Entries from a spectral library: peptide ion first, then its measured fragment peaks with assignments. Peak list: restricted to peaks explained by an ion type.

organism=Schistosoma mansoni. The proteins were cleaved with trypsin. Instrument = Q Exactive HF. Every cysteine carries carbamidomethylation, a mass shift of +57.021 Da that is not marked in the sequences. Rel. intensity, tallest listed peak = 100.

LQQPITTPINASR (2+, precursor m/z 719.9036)
1197.656 <5%> (y11)
1069.598 <100%> (y10)
972.536 <5%> (y9)
859.465 <12%> (y8)
657.364 <18%> (y6)
370.210 <4%> (b3)
242.150 <14%> (b2)
228.134 <2%> (internal IN)
225.123 <3%> (b2-NH3)
175.119 <8%> (y1)
159.076 <2%> (internal AS)
158.092 <2%> (y1-NH3)
101.071 <3%> (imm Q)
Confidence: 0.99